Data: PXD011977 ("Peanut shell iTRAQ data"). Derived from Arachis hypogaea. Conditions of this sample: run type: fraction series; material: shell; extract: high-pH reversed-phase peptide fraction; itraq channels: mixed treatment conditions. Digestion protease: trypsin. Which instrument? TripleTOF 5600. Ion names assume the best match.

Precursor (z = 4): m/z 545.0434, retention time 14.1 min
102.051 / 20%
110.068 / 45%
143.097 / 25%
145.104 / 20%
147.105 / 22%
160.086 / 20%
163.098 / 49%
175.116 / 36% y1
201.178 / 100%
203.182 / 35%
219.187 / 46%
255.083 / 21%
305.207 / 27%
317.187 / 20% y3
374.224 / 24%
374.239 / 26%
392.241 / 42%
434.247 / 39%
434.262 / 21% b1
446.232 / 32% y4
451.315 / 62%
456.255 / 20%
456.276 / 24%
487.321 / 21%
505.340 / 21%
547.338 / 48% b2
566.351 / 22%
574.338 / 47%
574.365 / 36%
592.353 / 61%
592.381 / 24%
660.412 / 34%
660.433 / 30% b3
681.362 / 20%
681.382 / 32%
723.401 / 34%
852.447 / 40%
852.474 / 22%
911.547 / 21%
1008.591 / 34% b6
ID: [iTRAQ8plex]-ELIHNPPPTEAEVEAAR
Assignment confidence: very likely
Mods: an iTRAQ 8-plex tag on the N-terminus
Molecular formula: C88[13C]7H153N26[15N]O31
Calculated monoisotopic mass: 2176.1431 Da
Intensity explained: 17%
Cleavages seen: 7 of 16
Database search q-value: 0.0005
Protein: asparagine--tRNA ligase (Ahy_A05g023337, A0A445D3A5)
Neutral mass: 2176.144 Da
Stretches of unproven order: H4-P6, P7-V13